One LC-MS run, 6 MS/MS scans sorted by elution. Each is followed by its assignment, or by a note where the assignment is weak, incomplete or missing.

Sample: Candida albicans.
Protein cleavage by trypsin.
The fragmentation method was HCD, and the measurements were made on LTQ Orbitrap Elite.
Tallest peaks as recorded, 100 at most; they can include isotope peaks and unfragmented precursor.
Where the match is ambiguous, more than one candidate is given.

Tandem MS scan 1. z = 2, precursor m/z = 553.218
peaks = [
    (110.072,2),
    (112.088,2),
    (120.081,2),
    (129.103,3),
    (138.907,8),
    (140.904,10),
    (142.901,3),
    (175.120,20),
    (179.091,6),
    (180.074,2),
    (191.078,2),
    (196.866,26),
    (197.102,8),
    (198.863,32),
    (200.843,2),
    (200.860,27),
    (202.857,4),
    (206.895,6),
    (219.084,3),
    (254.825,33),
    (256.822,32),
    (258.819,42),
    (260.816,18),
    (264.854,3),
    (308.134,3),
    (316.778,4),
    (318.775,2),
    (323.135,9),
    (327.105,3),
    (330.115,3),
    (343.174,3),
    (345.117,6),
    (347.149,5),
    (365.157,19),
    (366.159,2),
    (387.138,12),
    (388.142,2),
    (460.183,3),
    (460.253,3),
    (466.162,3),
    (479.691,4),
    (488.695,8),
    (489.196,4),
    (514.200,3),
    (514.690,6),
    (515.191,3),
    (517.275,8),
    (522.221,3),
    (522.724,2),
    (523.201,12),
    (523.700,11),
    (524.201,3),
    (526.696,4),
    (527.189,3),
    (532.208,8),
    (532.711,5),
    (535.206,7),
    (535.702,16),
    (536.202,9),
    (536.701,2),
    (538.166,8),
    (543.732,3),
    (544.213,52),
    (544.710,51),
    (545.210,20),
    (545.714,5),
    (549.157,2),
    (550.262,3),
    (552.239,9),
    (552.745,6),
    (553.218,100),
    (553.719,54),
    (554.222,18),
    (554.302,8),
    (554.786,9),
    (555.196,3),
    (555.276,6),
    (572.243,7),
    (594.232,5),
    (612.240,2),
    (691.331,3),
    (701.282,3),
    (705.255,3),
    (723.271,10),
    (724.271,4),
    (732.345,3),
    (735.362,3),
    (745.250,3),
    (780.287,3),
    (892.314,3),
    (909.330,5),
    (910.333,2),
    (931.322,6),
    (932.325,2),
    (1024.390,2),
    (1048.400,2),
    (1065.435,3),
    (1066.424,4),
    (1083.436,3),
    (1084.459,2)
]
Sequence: no peptide assigned
Observed mass: 1104.421 Da

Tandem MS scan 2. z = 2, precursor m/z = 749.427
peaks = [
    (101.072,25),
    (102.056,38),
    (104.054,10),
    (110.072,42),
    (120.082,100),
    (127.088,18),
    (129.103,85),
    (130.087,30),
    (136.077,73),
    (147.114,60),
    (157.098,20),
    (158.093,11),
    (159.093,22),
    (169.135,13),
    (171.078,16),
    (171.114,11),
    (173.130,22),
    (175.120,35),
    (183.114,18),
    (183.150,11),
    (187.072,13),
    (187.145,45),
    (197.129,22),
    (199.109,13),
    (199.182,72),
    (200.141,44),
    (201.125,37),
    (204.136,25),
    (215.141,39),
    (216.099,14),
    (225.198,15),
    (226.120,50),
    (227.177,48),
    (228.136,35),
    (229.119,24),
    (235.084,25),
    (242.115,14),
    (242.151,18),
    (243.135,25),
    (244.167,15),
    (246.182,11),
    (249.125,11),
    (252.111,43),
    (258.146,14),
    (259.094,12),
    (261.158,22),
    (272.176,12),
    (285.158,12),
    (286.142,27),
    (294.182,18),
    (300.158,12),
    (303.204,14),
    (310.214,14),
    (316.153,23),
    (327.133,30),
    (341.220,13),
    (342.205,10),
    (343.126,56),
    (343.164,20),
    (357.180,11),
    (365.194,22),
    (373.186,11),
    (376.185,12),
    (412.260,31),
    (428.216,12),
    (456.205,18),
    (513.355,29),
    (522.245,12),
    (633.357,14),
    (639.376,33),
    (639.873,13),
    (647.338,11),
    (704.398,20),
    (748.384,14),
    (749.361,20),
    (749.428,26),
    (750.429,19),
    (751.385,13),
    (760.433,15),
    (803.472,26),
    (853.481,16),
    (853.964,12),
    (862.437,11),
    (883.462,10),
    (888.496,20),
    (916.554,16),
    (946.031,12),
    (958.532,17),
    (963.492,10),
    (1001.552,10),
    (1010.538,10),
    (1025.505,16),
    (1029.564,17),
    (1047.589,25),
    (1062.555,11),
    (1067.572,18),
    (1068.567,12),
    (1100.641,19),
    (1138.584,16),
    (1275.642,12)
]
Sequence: no reliable match
Observed mass: 1496.839 Da

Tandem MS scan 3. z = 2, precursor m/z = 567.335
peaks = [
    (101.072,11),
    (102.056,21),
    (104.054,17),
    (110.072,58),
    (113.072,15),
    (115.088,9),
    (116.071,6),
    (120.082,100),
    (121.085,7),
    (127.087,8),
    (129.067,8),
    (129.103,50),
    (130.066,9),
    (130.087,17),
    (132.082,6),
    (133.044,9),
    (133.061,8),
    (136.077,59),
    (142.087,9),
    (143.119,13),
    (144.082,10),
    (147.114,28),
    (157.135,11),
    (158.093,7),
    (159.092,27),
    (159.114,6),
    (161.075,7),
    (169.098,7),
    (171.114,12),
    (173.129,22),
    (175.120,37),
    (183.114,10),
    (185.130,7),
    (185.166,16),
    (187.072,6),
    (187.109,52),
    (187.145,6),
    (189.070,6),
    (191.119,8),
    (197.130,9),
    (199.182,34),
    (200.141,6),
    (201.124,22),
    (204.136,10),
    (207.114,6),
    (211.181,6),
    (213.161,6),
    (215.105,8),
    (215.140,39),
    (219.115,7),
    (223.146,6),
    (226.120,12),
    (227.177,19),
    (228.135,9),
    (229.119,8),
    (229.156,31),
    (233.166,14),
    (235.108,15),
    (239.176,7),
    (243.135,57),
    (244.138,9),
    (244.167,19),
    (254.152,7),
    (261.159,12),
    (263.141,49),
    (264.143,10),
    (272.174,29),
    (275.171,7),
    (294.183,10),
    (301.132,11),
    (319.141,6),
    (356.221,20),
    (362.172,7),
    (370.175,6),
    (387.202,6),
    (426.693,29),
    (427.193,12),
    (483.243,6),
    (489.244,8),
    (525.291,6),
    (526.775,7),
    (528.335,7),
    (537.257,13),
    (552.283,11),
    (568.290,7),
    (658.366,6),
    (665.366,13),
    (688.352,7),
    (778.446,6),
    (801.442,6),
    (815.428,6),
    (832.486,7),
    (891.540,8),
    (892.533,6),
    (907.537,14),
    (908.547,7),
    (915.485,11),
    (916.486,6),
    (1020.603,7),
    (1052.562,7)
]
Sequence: IELLLGSNKF
Match probability: 75%
Lower-ranked matches: none of these (25%)
Observed mass: 1132.655 Da
Fragment assignments: y2 at 294.183; y5 at 552.283; y6 at 665.366; y7 at 778.446; y8 at 891.540; b2 at 243.135; b3 at 356.221; a2 at 215.140; E immonium at 102.056; F immonium at 120.082; F immonium M+1 at 121.085; b2 M+1 at 244.138

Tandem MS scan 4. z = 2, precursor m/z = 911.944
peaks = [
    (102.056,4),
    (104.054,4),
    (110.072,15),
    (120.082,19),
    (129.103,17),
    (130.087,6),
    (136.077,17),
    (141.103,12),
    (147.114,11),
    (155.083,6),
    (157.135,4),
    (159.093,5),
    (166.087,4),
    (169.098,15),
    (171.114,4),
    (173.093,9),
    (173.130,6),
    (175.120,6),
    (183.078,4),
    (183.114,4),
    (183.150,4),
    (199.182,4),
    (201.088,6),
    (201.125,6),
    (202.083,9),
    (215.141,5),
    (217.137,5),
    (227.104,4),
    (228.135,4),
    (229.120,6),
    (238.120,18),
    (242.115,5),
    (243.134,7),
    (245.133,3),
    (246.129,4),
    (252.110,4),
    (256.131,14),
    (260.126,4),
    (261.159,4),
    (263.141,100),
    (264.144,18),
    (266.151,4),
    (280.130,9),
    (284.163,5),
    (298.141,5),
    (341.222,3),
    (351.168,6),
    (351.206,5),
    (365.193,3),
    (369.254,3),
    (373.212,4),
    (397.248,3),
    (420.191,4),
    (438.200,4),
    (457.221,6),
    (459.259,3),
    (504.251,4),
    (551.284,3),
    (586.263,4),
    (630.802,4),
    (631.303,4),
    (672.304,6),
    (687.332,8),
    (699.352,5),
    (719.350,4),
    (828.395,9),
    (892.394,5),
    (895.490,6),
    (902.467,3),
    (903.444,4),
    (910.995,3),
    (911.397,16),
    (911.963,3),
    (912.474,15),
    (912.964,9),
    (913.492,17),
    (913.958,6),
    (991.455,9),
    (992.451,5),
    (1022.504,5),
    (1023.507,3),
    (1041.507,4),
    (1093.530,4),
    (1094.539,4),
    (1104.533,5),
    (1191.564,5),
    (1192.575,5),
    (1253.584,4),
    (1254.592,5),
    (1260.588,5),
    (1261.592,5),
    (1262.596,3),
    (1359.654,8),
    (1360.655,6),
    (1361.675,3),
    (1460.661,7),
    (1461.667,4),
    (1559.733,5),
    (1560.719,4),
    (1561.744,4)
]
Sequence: unidentified
Observed mass: 1821.873 Da

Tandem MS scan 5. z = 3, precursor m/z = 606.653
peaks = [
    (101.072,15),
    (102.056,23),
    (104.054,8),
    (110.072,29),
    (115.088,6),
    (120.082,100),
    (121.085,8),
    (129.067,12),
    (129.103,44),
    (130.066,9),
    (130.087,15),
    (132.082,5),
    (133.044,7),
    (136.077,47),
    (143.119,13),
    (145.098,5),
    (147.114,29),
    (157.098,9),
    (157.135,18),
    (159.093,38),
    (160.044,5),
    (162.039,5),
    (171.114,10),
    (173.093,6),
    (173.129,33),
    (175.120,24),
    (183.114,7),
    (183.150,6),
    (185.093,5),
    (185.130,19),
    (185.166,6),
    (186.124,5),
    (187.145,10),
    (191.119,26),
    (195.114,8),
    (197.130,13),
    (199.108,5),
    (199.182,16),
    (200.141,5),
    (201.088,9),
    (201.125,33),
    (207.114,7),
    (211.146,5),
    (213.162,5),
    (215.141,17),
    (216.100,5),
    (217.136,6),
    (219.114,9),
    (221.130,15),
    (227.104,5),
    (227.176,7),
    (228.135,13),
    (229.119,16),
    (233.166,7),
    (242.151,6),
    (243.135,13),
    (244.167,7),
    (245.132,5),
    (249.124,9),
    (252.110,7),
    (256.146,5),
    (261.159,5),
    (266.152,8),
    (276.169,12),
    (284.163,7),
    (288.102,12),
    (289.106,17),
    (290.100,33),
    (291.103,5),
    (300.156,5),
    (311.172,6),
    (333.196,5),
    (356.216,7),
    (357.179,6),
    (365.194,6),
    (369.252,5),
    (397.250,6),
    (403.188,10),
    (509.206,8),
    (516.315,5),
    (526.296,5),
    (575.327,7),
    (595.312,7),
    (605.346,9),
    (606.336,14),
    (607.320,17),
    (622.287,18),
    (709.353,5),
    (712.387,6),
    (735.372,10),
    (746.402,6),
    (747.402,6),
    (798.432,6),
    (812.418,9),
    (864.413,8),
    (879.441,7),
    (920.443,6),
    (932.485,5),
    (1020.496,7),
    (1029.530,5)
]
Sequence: LPSVETLGSVNVIC(cam)SDK
Match probability: 85%
Lower-ranked matches: none of these (15%)
Chemical formula: C77H132N20O28S | Observed mass: 1816.937 Da | Stretches of unproven order: L1-P2, S3-V4, T6-V12, C14-D16
Fragment assignments: y1 at 147.114; y4 at 509.206; y5 at 622.287; b2 at 211.146; b4 at 397.250; b5 at 526.296; y1-H2O at 129.103; y1-NH3 at 130.087; a2 at 183.150; a4 at 369.252; E immonium at 102.056; C(cam) immonium at 133.044

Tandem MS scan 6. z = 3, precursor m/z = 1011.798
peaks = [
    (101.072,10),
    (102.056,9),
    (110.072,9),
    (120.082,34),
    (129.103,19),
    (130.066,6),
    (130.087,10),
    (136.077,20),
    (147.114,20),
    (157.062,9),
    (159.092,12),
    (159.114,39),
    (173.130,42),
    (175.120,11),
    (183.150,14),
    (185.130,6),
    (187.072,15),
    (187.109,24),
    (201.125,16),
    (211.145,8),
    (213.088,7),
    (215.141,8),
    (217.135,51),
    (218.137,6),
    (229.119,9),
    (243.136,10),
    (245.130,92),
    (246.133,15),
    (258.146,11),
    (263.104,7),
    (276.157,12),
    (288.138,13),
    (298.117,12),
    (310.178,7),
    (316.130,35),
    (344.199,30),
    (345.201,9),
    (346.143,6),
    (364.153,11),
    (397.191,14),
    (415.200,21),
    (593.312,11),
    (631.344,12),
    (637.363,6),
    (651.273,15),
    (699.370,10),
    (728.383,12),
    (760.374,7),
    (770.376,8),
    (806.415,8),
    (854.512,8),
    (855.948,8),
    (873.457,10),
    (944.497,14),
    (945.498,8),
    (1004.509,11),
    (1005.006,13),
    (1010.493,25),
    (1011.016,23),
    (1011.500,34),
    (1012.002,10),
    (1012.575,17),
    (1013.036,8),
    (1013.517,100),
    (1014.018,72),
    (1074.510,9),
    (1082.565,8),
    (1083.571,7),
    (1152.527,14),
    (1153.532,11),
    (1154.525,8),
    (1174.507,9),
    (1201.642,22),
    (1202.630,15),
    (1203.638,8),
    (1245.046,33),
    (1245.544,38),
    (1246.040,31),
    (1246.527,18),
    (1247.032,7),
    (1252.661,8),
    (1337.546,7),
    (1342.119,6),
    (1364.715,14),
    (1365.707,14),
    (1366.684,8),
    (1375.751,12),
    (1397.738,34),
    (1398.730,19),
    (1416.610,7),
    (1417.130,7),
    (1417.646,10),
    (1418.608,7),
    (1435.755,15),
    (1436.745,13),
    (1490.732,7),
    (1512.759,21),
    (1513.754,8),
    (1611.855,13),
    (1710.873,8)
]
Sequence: no confident match
Observed mass: 3032.372 Da